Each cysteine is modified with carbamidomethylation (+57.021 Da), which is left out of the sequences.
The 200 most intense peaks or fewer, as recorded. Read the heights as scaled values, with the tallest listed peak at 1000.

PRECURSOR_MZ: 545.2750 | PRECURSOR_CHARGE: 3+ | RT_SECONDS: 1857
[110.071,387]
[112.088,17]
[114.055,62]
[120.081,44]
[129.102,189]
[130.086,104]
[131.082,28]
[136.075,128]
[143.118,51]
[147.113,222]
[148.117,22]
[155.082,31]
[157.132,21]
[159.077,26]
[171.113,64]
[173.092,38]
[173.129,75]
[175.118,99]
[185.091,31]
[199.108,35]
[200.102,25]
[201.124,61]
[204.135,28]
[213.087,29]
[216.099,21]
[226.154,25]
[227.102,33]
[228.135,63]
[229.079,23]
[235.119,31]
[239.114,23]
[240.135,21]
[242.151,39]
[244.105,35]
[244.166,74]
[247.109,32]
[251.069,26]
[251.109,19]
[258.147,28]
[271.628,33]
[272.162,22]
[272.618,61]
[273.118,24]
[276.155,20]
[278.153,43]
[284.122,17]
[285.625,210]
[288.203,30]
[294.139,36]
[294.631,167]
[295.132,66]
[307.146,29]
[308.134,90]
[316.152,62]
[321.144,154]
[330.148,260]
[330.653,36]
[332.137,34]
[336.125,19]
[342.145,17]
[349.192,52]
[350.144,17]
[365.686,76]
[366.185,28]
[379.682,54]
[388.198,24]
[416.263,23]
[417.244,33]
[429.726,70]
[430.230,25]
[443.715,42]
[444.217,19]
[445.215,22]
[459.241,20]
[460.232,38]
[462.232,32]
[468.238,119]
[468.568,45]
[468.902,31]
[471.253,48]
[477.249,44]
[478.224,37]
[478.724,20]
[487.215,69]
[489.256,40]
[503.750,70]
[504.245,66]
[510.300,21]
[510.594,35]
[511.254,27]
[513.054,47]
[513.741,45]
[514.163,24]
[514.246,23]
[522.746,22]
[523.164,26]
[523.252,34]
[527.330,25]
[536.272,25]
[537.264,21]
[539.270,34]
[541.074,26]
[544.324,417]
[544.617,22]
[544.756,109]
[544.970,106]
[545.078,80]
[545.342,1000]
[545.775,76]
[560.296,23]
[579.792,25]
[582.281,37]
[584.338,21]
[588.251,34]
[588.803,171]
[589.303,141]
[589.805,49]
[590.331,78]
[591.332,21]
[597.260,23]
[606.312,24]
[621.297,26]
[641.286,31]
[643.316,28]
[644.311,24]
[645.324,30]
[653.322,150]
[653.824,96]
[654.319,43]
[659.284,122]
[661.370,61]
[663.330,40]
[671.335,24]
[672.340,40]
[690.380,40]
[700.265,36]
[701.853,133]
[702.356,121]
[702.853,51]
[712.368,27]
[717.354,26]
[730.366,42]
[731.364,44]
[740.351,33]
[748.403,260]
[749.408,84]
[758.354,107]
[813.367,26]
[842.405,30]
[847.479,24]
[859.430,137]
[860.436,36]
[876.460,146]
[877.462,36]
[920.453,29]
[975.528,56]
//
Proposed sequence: HPDHTAVQSALQAMK
Probability: 99%
Modifications: none
Bond coverage: 13 of 14
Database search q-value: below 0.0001
Order not fixed by the main ion series: H1-P2
Identified fragments:
| m/z | ion |
|---|---|
| 110.071 | Imm-H |
| 129.102 | y(1)-H2O |
| 130.086 | y(1)-NH3 |
| 131.082 | SA-CO internal |
| 143.118 | AV-CO internal |
| 147.113 | y(1) |
| 148.117 | y(1) isotope |
| 155.082 | TA-H2O internal |
| 159.077 | SA internal |
| 171.113 | AV internal |
| 173.092 | TA internal |
| 185.091 | PD-CO internal |
| 200.102 | QA internal |
| 213.087 | PD internal |
| 216.099 | QS internal |
| 228.135 | VQ internal |
| 235.119 | b(2) |
| 239.114 | HT internal |
| 242.151 | LQ internal |
| 244.105 | b(4)++ |
| 272.162 | TAV internal |
| 278.153 | y(2) |
| 285.625 | b(5)-H2O++ |
| 294.631 | b(5)++ |
| 295.132 | b(5)++ isotope |
| 321.144 | b(6)-H2O++ |
| 330.148 | b(6)++ |
| 330.653 | b(6)++ isotope |
| 332.137 | b(3)-H2O |
| 349.192 | y(3) |
| 350.144 | b(3) |
| 379.682 | b(7)++ |
| 429.726 | y(8)-H2O++ |
| 430.230 | y(8)-H2O++ isotope |
| 443.715 | b(8)++ |
| 444.217 | b(8)++ isotope |
| 459.241 | y(4)-H2O |
| 477.249 | y(4) |
| 478.224 | b(9)-H2O++ |
| 478.724 | b(9)-H2O++ isotope |
| 513.741 | b(10)-H2O++ |
| 514.246 | b(10)-H2O++ isotope |
| 522.746 | b(10)++ |
| 539.270 | prec-H2O+++ |
| 588.251 | b(5) |
| 590.331 | y(5) |
| 591.332 | y(5) isotope |
| 621.297 | PDHTAV internal |
| 641.286 | b(6)-H2O |
| 643.316 | b(12)++ |
| 659.284 | b(6) |
| 661.370 | y(6) |
| 730.366 | a(7) |
| 740.351 | b(7)-H2O |
| 748.403 | y(7) |
| 749.408 | y(7) isotope |
| 758.354 | b(7) |
| 859.430 | y(8)-NH3 |
| 860.436 | y(8)-NH3 isotope |
| 876.460 | y(8) |
| 877.462 | y(8) isotope |
| 975.528 | y(9) |

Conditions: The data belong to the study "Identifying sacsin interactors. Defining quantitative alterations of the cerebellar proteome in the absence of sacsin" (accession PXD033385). Species in the dataset: Homo sapiens and Mus musculus. Experimental condition: strain: C57BL/6; material: cerebellum; genotype: wild type; extract: whole tissue lysate (8 M urea); method: Orbitrap Exploris 480. Digestion protease: trypsin. The peptide ions were fragmented by HCD.